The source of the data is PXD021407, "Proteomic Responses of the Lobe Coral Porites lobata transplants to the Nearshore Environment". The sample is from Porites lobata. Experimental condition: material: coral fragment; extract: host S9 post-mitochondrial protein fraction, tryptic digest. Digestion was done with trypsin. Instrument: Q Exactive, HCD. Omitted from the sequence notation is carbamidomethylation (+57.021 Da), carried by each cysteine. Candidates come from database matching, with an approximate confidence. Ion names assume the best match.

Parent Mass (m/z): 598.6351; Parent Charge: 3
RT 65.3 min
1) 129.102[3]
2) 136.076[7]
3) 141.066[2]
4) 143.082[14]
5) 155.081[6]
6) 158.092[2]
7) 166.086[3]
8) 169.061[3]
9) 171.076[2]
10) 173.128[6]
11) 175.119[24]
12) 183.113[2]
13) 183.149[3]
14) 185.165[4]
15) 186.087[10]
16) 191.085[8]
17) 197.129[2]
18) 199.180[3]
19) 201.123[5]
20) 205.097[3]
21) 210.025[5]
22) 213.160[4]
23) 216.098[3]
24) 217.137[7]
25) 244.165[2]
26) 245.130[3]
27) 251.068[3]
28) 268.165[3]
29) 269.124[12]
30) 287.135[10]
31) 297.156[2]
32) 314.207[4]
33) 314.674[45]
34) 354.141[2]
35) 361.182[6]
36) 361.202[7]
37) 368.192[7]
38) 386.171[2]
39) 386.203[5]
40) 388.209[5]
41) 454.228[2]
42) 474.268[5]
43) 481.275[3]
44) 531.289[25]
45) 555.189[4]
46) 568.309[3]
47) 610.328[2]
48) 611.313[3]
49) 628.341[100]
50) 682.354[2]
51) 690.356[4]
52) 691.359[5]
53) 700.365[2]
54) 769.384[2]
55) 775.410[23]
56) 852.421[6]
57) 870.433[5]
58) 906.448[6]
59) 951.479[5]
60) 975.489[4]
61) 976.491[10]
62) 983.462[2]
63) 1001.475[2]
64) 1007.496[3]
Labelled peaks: 175.119 = y1 +R, 361.182 = y3 +AD, 474.268 = y4 +I, 531.289 = y5 +G, 628.341 = y6 +P, 314.674 = y6++, 775.410 = y7 +F, 388.209 = y7++, 906.448 = y8 +M, 1007.496 = y9 +T, 186.087 = b2 +AN, 287.135 = b3 +T, 386.203 = b4 +V, 700.365 = b8, 610.328 = y6-H2O, 611.313 = y6-NH3, 169.061 = b2-NH3, 269.124 = b3-H2O, 368.192 = b4-H2O, 481.275 = b5-H2O, 568.309 = b6-H2O, 682.354 = b8-H2O, 769.384 = b9-H2O, 870.433 = b10-H2O, 1001.475 = b11-H2O, 158.092 = a2, 155.081 = internal-PG, 173.128 = internal-TV-CO, 183.113 = internal-TV-H2O, 185.165 = internal-VL-CO, 201.123 = internal-TV, 213.160 = internal-VL, 216.098 = internal-NT, 245.130 = internal-FP, 268.165 = internal-PGI, 314.207 = internal-TVL, 454.228 = internal-PGIAD
What it could be:
#1 ANTVLSGGSTMFPGIADR | confident, 99%
Modifications: none
Chemical formula: C76H124N22O26S
Measured neutral mass: 1792.883 Da
Peptide ends: one end was not made by the enzyme